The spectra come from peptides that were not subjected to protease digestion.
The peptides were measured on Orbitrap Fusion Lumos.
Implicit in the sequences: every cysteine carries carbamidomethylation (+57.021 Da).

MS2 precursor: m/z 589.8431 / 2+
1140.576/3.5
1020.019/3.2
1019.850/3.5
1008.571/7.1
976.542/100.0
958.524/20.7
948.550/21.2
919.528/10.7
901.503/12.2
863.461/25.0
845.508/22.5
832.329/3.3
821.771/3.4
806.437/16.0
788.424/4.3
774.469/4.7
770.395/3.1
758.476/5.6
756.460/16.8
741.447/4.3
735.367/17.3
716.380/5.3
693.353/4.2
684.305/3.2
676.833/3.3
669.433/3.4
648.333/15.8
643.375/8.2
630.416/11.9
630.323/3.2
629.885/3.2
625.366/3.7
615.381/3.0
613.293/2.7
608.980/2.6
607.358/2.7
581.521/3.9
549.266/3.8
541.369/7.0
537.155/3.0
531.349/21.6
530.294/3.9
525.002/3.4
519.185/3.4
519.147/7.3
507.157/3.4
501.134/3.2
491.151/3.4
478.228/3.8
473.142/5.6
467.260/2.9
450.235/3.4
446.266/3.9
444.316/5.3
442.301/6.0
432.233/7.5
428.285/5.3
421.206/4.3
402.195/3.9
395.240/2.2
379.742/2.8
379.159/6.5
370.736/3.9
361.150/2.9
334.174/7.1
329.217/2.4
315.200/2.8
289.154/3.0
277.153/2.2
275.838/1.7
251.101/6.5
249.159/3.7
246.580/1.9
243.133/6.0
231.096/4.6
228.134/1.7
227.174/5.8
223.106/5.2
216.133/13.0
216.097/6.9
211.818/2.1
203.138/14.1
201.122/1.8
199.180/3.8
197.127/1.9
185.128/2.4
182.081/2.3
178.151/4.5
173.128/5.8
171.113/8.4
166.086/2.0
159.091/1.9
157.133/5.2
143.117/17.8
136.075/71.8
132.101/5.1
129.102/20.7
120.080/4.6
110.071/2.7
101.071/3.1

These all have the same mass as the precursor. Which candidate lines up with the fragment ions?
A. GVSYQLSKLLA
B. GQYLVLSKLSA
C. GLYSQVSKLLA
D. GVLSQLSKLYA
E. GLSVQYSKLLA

C. Matched b and y ions by option: 8 for A, 0 for B, 17 for C, 0 for D and 10 for E.

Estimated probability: 0.99
Fragment ions:
| m/z | ion |
|---|---|
| 101.071 | imm(Q) |
| 136.075 | imm(Y) |
| 143.117 | a2 |
| 171.113 | b2 |
| 185.128 | y2-H2O |
| 199.180 | internal-LL-CO |
| 203.138 | y2 |
| 216.097 | internal-SQ |
| 216.133 | internal-SK |
| 223.106 | internal-YS-CO |
| 227.174 | internal-LL |
| 228.134 | internal-QV |
| 249.159 | internal-LY-CO |
| 251.101 | internal-YS |
| 277.153 | internal-LY |
| 315.200 | internal-VSK |
| 329.217 | internal-SKL |
| 334.174 | b3 |
| 361.150 | internal-YSQ-H2O |
| 370.736 | y7-H2O^2+ |
| 379.159 | internal-YSQ |
| 379.742 | y7^2+ |
| 402.195 | internal-SQVS |
| 421.206 | b4 |
| 428.285 | internal-VSKL |
| 432.233 | b8^2+ |
| 442.301 | internal-SKLL |
| 444.316 | y4 |
| 478.228 | internal-YSQV |
| 531.349 | y5 |
| 549.266 | b5 |
| 630.323 | b6-H2O |
| 630.416 | y6 |
| 648.333 | b6 |
| 735.367 | b7 |
| 741.447 | y7-NH3 |
| 758.476 | y7 |
| 845.508 | y8 |
| 863.461 | b8 |
| 948.550 | a9 |
| 958.524 | b9-H2O |
| 976.542 | b9 |
| 1008.571 | y9 |